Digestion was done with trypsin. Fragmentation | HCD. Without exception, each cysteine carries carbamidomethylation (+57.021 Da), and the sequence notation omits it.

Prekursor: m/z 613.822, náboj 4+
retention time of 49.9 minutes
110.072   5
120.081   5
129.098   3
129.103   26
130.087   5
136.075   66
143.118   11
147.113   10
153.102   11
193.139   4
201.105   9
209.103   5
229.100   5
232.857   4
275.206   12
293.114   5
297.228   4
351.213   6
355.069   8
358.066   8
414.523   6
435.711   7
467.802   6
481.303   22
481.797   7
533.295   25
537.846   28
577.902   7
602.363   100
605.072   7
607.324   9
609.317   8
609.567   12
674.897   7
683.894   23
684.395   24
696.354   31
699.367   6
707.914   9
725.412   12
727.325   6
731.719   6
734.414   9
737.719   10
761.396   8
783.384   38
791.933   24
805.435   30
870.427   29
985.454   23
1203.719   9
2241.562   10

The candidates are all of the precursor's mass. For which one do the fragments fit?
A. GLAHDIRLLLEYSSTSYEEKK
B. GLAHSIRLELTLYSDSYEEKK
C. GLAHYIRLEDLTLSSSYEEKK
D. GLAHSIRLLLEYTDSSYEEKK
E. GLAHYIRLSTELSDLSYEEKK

GLAHSIRLLLEYTDSSYEEKK, candidate D. Matching the b and y ions to the spectrum gives 8 for A, 9 for B, 10 for C, 17 for D and 7 for E.

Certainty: high
Annotated peaks:
| m/z | ion |
|---|---|
| 147.11 | y1 |
| 275.21 | y2 |
| 533.30 | y4 |
| 696.35 | y5 |
| 783.38 | y6 |
| 870.43 | y7 |
| 435.71 | y7^2 |
| 985.45 | y8 |
| 737.72 | y18^3 |
| 761.40 | y19^3 |
| 481.30 | b9^2 |
| 537.85 | b10^2 |
| 1203.72 | b11 |
| 602.36 | b11^2 |
| 683.89 | b12^2 |
| 734.41 | b13^2 |
| 791.93 | b14^2 |
| 129.10 | y1-H2O |
| 130.09 | y1-NH3 |
| 153.10 | b2-H2O |
| 674.90 | b12-H2O^2 |
| 725.41 | b13-H2O^2 |
| 143.12 | a2 |
| 609.32 | precursor-H2O^4 |
| 609.57 | precursor-NH3^4 |
| 209.10 | AH internal |
| 293.11 | EY internal |
| 110.07 | imm. H |
| 136.08 | imm. Y |
| 684.40 | b12^2+i |